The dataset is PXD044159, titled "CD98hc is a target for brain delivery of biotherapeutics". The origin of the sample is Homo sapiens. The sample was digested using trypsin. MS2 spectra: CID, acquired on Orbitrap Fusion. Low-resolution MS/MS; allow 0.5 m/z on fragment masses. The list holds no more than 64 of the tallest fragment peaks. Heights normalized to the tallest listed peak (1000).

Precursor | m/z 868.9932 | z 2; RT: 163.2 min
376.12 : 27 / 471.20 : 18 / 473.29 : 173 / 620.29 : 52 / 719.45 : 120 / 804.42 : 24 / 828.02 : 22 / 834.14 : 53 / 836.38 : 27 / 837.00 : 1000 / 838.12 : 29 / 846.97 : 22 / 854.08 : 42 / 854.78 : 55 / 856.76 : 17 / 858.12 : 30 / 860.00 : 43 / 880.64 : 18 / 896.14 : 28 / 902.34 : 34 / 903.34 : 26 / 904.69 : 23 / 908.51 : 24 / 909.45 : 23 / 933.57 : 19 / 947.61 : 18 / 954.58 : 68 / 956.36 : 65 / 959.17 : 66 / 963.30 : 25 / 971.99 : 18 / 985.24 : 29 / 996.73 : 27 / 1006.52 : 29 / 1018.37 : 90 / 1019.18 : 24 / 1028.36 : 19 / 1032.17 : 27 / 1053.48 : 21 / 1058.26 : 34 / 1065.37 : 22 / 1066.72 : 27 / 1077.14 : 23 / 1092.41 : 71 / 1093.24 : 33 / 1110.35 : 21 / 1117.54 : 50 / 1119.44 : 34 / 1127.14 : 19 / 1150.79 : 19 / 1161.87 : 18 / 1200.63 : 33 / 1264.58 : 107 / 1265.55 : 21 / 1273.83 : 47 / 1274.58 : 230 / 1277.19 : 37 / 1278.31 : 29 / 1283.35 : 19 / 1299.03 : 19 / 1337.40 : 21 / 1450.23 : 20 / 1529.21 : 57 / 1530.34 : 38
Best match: [+229.1629]-LQM[+15.9949]WVDVFPK[+229.1629] - firm, 99%
Modified residues: a TMT 6/10/11-plex tag on the N-terminus, oxidation on M3 and a TMT 6/10/11-plex tag on K10
Formula: C77[13C]8H131N15[15N]2O19S
Precursor mass error: -1.1 ppm
Explained intensity: 22%
Protein: Myoferlin (MYOF, Q9NZM1)
Position in protein: 1760-1769
Species: Homo sapiens
Fragment assignments:
376.12 y1
471.20 b2
473.29 y2
620.29 y3
719.45 y4
804.42 b4
860.00 parent-H2O++
1018.37 b6
1019.18 b6 13C
1117.54 b7
1119.44 y7
1264.58 b8
1265.55 b8 13C